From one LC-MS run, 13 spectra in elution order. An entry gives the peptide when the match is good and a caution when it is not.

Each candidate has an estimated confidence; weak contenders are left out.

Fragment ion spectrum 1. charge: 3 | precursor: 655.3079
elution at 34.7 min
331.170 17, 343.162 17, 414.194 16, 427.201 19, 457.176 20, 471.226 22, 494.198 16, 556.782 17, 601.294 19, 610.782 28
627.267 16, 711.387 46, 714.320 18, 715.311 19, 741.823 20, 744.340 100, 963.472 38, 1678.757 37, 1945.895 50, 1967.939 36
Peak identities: 471.226 y4, 744.340 y6, 627.267 y10++, 741.823 y13++, 1678.757 y15, 711.387 b7, 963.472 b9, 610.782 b11++
Peptide call: ERPVATGHDEQSWAQN(-17.03)R
Assignment confidence: less likely, 30%
Next best: ERPVATGHDEQSWAQ(-17.03)NR (less likely, 10%)
Observed mass: 1962.902 Da

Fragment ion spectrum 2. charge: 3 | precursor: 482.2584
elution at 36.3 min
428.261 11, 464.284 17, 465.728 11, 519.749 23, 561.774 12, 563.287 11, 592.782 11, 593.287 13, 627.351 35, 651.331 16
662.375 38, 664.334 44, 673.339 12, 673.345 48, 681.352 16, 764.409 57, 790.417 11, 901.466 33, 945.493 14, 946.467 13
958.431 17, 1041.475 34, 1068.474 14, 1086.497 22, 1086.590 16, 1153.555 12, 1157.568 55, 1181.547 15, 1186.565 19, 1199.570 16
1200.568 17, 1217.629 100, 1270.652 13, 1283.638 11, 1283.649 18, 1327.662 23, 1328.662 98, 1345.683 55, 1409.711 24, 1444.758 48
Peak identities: 464.284 y4, 627.351 y5, 764.409 y6, 901.466 y7, 1086.590 y8, 1217.629 y9, 1345.683 y10, 673.345 y10++, 681.352 b5, 519.749 b8++, 593.287 b9++, 1328.662 y10-NH3, 664.334 b5-NH3, 1444.758 parent
Peptide call: VQMK(+57.02)HHYGFIK
Assignment confidence: more likely than not, 65%
Next best: VQM(+57.02)KHHYGFIK (less likely, 5%)
Observed mass: 1443.753 Da

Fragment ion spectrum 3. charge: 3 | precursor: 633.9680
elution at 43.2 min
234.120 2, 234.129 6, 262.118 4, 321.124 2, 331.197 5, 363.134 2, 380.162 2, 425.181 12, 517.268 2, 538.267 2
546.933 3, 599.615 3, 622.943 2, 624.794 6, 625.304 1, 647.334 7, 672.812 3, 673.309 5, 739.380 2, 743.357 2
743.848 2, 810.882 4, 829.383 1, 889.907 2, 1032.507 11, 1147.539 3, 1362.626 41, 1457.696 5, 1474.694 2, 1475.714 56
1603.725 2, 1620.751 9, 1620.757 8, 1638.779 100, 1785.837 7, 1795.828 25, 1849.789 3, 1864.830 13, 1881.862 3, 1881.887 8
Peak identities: 331.197 y3, 647.334 y7, 1032.507 y10, 1147.539 y11, 624.794 y12++, 1362.626 y13, 1475.714 y14, 1638.779 y15, 1785.837 y16, 262.118 b2, 425.181 b3, 538.267 b4, 672.812 y13-H2O++, 673.309 y13-NH3++, 1457.696 y14-H2O, 1620.757 y15-H2O, 810.882 y15-H2O++, 234.120 a2
Peptide call: NFYINTDNRN(+0.98)GTASPSK
Assignment confidence: highly likely, 85%
Next best: NFYINTDN(+0.98)RNGTASPSK (less likely, 15%)
Error: +3.3 ppm
Backbone bonds with an ion: 9 of 16
Observed mass: 1898.882 Da
Stretches of unproven order: N8-N10, G11-S14, P15-K17

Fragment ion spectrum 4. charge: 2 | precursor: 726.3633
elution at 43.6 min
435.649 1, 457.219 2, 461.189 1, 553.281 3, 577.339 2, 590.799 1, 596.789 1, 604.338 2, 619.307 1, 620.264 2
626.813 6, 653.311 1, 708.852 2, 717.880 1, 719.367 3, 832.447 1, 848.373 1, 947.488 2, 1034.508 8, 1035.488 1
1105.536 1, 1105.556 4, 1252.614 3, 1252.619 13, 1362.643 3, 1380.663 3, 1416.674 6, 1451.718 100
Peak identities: 604.338 y5, 719.367 y6, 832.447 y7, 947.488 y8, 1034.508 y9, 1105.556 y10, 553.281 y10++, 1252.619 y11, 626.813 y11++, 1380.663 y12, 620.264 b6, 848.373 b8, 653.311 b12++, 1362.643 y12-H2O, 1451.718 parent
Peptide call: AQFASDLDEATRK
Assignment confidence: almost certain, 99%
Error: +4.7 ppm
Backbone bonds with an ion: 9 of 12
Observed mass: 1450.712 Da
Specificity: one end was not made by the enzyme
Stretches of unproven order: E9-R12

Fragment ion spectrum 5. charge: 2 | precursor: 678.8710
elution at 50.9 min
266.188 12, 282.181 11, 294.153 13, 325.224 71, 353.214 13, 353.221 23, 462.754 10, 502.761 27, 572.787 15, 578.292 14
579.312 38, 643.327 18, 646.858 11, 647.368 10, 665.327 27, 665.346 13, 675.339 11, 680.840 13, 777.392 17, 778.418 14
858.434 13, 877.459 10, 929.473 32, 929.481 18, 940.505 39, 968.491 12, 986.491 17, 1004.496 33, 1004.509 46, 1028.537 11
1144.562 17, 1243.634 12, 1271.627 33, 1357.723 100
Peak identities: 294.153 y2, 578.292 y5, 665.327 y6, 778.418 y7, 1004.509 y9, 502.761 y9++, 1144.562 y11, 572.787 y11++, 1243.634 y12, 282.181 b3, 353.221 b4, 579.312 b6, 940.505 y9-CH4SO, 986.491 y9-H2O, 325.224 a4
Peptide call: IVS(-18.01)APELSGVQM(+15.99)K
Assignment confidence: highly likely, 85%
Error: +11.5 ppm
Backbone bonds with an ion: 8 of 12
Observed mass: 1355.727 Da
Stretches of unproven order: P5-E6, G9-Q11, M12-K13

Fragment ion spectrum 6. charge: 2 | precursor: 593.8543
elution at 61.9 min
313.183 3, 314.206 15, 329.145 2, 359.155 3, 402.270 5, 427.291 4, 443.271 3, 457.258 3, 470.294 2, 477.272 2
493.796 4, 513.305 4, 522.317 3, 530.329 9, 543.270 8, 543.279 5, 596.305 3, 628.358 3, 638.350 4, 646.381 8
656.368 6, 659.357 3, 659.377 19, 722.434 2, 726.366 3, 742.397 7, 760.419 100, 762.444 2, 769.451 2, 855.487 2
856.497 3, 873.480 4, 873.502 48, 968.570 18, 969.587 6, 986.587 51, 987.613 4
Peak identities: nothing assigned
Peptide call: unassigned
Observed mass: 1185.694 Da

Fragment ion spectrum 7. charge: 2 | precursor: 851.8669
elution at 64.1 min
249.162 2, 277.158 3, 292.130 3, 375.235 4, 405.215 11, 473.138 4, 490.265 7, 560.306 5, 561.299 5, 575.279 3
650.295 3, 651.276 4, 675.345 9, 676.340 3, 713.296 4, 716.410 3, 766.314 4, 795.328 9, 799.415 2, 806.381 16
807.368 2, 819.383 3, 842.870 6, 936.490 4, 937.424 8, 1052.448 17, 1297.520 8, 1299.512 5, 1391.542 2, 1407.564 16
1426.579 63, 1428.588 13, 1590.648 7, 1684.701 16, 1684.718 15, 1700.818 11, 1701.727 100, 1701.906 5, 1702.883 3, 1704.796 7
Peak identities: 375.235 y3, 490.265 y4, 561.299 y5, 675.345 y6, 806.381 y7, 937.424 y8, 1052.448 y9, 1426.579 y12, 795.328 y13++, 277.158 b2, 405.215 b3, 651.276 b5, 766.314 b6, 249.162 a2, 842.870 parent-H2O++, 292.130 YQ internal
Peptide call: LYQN(+0.98)MDMMNADISR
Assignment confidence: about even, 60%
Next best: LYQ(+0.98)NMDMMNADISR (less likely, 35%)
Observed mass: 1701.719 Da

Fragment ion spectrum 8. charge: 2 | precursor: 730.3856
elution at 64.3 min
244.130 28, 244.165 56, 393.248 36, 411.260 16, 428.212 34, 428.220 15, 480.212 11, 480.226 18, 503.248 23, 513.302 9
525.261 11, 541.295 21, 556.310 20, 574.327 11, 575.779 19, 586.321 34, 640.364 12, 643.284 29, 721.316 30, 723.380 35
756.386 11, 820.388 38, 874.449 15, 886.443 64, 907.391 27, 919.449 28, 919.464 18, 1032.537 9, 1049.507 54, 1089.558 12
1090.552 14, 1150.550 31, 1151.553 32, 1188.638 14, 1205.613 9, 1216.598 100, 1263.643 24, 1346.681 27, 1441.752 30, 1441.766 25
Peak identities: 503.248 y5, 721.316 y7, 820.388 y8, 919.449 y9, 1032.537 y10, 1089.558 y11, 428.212 b4, 541.295 b5, 640.364 b6, 756.386 y8-CH4SO, 244.130 a2, 513.302 a5, 1090.552 y11 isotope
Peptide call: (+57.02)-DVVGLVVAM(+15.99)PDGSK
Assignment confidence: less likely, 30%
Next best: D(+57.02)VVGLVVAM(+15.99)PDGSK (less likely, 10%)
Observed mass: 1458.757 Da

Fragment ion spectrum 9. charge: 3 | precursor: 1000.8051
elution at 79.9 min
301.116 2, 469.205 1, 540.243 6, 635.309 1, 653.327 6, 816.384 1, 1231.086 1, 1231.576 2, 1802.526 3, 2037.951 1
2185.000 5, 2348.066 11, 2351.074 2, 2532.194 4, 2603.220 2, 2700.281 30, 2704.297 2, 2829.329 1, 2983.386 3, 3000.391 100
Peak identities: 2037.951 y18, 2185.000 y19, 2348.066 y20, 1231.086 y21++, 2532.194 y22, 2603.220 y23, 2700.281 y24, 2829.329 y25, 301.116 b4, 469.205 b6, 540.243 b7, 653.327 b8, 816.384 b9, 635.309 b8-H2O, 3000.391 parent
Peptide call: GGGEPAAIYFDNSQT(-18.01)GWYLGMDKDGQLK
Assignment confidence: less likely, 10%
Next best: GGGEPAAIYFD(-18.01)NSQTGWYLGMDKDGQLK (less likely, 5%); GGGEPAAIYFDNSQTGWYLGMD(-18.01)KDGQLK (less likely, 5%); GGGEPAAIYFDNSQTGWYLGMDKD(-18.01)GQLK (less likely, 5%)
Observed mass: 2999.393 Da

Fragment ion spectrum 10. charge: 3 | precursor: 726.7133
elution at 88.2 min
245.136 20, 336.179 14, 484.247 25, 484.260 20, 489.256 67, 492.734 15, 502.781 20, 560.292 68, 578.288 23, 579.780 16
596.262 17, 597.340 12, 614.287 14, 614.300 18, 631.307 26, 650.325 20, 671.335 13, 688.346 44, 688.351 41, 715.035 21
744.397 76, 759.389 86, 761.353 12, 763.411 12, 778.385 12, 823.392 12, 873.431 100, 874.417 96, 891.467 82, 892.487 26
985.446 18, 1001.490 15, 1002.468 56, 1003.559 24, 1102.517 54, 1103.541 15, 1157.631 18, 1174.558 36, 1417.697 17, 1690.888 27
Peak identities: 489.256 y3, 245.136 y3++, 560.292 y4, 688.351 y5, 759.389 y6, 874.417 y7, 1002.468 y8, 1103.541 y9, 1174.558 y10, 484.247 b4, 597.340 b5, 744.397 b6, 891.467 b7, 671.335 y5-NH3, 985.446 y8-NH3, 1417.697 y12-NH3
Peptide call: IQNQLFFIATQN(+0.98)AQAWQR
Assignment confidence: highly likely, 90%
Next best: IQNQLFFIATQ(+0.98)NAQAWQR (less likely, 10%)
Error: +7.5 ppm
Backbone bonds with an ion: 12 of 17
Observed mass: 2177.118 Da
Stretches of unproven order: I1-Q4, W16-R18

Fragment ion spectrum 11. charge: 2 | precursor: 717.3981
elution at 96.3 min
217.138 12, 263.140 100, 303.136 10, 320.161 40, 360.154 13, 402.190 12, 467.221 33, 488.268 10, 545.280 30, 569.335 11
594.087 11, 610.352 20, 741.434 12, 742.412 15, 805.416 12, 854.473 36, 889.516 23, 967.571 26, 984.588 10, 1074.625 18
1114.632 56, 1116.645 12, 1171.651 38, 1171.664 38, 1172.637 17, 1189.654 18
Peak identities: 263.140 y2, 320.161 y3, 467.221 y4, 889.516 y8, 1074.625 y10, 1189.654 y11, 360.154 b3, 545.280 b5, 854.473 b8, 967.571 b9, 1114.632 b10, 1171.651 b11, 1172.637 y11-NH3, 217.138 a2
Peptide call: MIDGKPVLLFGPF
Assignment confidence: almost certain, 99%
Error: +2.0 ppm
Backbone bonds with an ion: 7 of 12
Observed mass: 1432.782 Da
Specificity: one end was not made by the enzyme
Stretches of unproven order: M1-I2, G4-K5, P6-L8, P12-F13

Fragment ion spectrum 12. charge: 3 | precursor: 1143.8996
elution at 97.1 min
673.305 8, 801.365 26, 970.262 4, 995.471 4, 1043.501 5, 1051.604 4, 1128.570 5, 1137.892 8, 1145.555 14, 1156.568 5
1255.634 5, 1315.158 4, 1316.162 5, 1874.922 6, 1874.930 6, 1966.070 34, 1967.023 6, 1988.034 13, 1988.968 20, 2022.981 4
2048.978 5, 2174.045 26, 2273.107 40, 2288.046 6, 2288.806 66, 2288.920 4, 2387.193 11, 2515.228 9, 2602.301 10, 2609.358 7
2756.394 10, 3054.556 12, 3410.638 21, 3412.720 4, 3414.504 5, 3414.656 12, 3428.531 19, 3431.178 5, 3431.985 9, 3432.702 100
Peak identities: 1874.922 y17, 1988.968 y18, 2387.193 y21, 1315.158 y23++, 673.305 b6, 801.365 b7, 1043.501 b9, 1156.568 b10, 1255.634 b11, 1128.570 y20-H2O++, 1137.892 parent-H2O+++
Peptide call: SEEIDVQLEIVWNPVDSTSSQQQAELNN(+0.98)KK
Assignment confidence: less likely, 20%
Next best: SEEIDVQLEIVWNPVDSTSSQQQAELN(+0.98)NKK (less likely, 20%)
Observed mass: 3428.677 Da

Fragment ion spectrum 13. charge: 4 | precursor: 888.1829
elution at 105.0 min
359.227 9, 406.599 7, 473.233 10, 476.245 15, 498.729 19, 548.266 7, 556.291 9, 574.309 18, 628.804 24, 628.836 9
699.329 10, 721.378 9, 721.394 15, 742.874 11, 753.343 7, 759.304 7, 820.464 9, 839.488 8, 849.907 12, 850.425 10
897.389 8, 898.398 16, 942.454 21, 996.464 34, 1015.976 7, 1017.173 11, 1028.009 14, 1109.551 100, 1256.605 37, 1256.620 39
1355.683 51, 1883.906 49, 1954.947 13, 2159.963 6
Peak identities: 359.227 y3, 574.309 y5, 721.394 y6, 820.464 y7, 897.389 b8, 996.464 b9, 1109.551 b10, 1256.620 b11, 1355.683 b12, 1883.906 b17, 1954.947 b18
Peptide call: NQEPEDALVLFVEDVNAAVDGSTDGGSVFSQLVQ
Assignment confidence: highly likely, 90%
Error: +6.5 ppm
Backbone bonds with an ion: 11 of 33
Observed mass: 3548.702 Da
Specificity: one end was not made by the enzyme
Stretches of unproven order: N1-L8, E13-A17, V19-S27, S30-Q31, L32-Q34

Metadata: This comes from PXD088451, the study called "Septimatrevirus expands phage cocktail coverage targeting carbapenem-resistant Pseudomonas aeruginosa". The sample was digested using trypsin. These spectra were measured on timsTOF HT.